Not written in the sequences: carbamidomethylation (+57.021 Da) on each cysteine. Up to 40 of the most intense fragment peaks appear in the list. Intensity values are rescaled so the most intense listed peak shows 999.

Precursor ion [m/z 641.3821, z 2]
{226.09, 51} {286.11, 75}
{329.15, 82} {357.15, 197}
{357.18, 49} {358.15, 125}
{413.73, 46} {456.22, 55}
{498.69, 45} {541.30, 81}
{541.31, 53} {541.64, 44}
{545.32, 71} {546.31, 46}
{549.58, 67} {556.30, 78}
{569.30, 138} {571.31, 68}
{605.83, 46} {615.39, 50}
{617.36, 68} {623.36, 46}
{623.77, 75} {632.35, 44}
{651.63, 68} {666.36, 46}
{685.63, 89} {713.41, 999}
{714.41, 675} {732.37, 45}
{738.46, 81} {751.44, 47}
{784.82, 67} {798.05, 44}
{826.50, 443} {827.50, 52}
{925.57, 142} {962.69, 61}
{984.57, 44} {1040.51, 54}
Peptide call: AVGEVLPAVK[+114.0429]GK
Est. probability: 90%
Alternatives: AVGEVLPAVKGK[+114.0429], 10%
These differ only in where the modification sits.
Chemical formula: C57H100N16O17 | Monoisotopic mass: 1280.7452 Da | Matched intensity: 54% | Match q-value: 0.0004 | From protein: Glyceraldehyde-3-phosphate dehydrogenase (gapC, Q43311) | Residues: 231-242 | Order taken from the database: G3-E4, V9-K12
Matched peaks (first sequence): 329.15 a_4+, 357.15 b_4+, 413.73 y_7++, 456.22 b_5+, 541.30 a_6+, 545.32 y_4+, 556.30 y_10++, 569.30 b_6+, 605.83 y_11++, 632.35 precursor-H2O++, 666.36 b_7+, 713.41 y_6+, 826.50 y_7+, 827.50 y_7+ isotope, 925.57 y_8+

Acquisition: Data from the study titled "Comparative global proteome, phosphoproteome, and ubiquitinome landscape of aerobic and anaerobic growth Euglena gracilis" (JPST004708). Sample: Euglena gracilis. Recorded for this sample: strain: NIES-48; material: cells; treatment: aerobic; medium: nitrogen-free modified Cramer-Myers medium pH 3.5; extract: K-epsilon-GG ubiquitin remnant peptide enrichment; method: timsTOF HT, 60 min gradient, DDA. Peptides were generated by digestion with trypsin. Expect fragment mass errors of up to 0.5 m/z.